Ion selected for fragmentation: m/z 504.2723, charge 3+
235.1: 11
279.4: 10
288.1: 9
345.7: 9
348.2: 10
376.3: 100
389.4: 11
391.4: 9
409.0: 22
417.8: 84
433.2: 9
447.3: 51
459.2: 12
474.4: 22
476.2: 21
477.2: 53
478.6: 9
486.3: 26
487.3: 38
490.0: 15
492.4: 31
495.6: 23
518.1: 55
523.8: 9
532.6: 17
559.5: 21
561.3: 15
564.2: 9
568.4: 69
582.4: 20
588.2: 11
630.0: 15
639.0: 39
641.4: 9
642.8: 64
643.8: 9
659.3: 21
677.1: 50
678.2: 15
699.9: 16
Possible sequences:
1) SFLESLGSDQAK(tmt) (0.99)
PTMs: a TMT 6/10/11-plex tag on K12
Molecular formula: C63[13C]4H108N15[15N]O23
Explained intensity: 52%
Bonds covered: 8 of 11
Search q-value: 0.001
From protein: Chaperone protein HtpG (htpG, P0A6Z5)
Protein positions: 104-115
Protein's organism: Escherichia coli
Neutral mass: 1509.795 Da
Residues the ladder does not order: S1-F2, S8-Q10
Assignments: {"b2": 235.1, "b3": 348.2, "y1": 376.3, "y5++": 389.4, "y6++": 417.8, "y2": 447.3, "b4-H2O": 459.2, "y7++": 474.4, "b4": 477.2, "y8++": 518.1, "b5": 564.2, "b11++": 568.4, "y9++": 582.4, "y10++": 639.0}

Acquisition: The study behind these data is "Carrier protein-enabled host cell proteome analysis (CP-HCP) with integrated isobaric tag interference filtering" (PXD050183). The biological source of the sample is Escherichia coli. Sample conditions: strain: DH5-alpha; material: cell lysate digest; medium: LB broth. The protein sample was treated with trypsin for digestion. The measurements used Orbitrap Fusion as the mass spectrometer and CID for fragmentation. Fragment m/z values are accurate only to about 0.5.